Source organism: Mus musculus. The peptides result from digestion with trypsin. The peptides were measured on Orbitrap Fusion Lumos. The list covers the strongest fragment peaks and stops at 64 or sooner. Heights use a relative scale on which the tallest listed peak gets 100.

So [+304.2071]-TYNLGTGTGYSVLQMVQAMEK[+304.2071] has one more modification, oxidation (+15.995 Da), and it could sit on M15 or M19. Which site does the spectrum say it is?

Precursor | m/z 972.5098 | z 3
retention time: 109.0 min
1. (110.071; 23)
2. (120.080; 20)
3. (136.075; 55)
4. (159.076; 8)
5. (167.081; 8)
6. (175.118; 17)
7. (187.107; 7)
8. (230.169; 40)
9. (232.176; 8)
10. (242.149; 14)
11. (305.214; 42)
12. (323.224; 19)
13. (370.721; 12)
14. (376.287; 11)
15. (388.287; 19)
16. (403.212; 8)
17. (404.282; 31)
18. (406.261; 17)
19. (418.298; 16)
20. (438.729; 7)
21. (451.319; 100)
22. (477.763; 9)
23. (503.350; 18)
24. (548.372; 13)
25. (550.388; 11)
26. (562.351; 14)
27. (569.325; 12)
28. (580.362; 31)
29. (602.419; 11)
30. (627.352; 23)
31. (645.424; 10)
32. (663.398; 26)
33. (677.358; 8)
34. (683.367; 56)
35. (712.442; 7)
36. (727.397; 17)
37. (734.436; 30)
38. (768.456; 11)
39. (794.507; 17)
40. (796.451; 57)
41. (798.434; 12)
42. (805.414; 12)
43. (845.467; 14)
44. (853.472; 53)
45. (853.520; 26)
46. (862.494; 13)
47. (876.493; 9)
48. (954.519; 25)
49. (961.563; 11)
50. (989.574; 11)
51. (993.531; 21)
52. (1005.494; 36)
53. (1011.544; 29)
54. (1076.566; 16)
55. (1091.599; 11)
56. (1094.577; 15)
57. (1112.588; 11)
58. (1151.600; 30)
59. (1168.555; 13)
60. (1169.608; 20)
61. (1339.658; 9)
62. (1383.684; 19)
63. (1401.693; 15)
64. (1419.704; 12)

Site assignment: M19 ([+304.2071]-TYNLGTGTGYSVLQMVQAM[+15.9949]EK[+304.2071]). M19 accounts for y3+ at 727.397 and y4+ at 798.434, which M15 cannot do.

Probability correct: 99%
Assigned peaks: 136.075 imm(Y), 159.076 int. GT, 187.107 int. SV, 242.149 int. LQ, 305.214 cleaved tag, 406.261 b1+, 451.319 y1+, 562.351 y2-H2O+, 569.325 b2+, 580.362 y2+, 663.398 y3-CH4SO+, 683.367 b3+, 727.397 y3+, 734.436 y4-CH4SO+, 768.456 a4+, 796.451 b4+, 798.434 y4+, 853.472 b5+, 862.494 y5-CH4SO+, 954.519 b6+, 961.563 y6-CH4SO+, 993.531 b7-H2O+, 1011.544 b7+, 1094.577 b8-H2O+, 1112.588 b8+, 1151.600 b9-H2O+, 1169.608 b9+, 1401.693 b11-H2O+, 1419.704 b11+
Likely also present: [+304.2071]-WGEAGAEYVVESTGVFTTM[+15.9949]EK[+304.2071] [z=3] - 677.358 b3+, 805.414 b5+, 1005.494 b7+, 1076.566 y6+, 1168.555 b8+